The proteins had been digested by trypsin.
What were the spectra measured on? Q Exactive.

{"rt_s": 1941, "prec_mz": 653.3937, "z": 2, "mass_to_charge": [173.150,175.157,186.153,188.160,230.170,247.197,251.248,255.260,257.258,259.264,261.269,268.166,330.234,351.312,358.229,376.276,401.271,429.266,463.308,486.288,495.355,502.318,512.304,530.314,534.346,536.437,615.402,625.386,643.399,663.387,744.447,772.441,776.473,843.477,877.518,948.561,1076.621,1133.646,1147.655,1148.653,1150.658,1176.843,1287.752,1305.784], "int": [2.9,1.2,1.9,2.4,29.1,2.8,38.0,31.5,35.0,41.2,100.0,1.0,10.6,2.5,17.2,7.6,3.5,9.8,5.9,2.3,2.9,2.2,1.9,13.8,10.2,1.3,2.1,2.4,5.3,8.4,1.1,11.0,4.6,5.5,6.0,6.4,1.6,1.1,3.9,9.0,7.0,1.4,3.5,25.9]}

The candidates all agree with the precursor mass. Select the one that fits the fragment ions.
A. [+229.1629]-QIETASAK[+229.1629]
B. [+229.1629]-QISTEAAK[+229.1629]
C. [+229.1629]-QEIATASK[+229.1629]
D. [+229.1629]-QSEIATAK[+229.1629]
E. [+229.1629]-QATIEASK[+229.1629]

It is E, [+229.1629]-QATIEASK[+229.1629].

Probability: 0.99
Ion assignments: intact tag (230.170) | a1 (330.234) | b1 (358.229) | y1 (376.276) | a2 (401.271) | b2 (429.266) | y2 (463.308) | a3 (502.318) | b3-H2O (512.304) | b3 (530.314) | y3 (534.346) | a4 (615.402) | b4-H2O (625.386) | b4 (643.399) | y4 (663.387) | a5 (744.447) | b5 (772.441) | y5 (776.473) | b6 (843.477) | y6 (877.518) | y7 (948.561) | precursor (1305.784)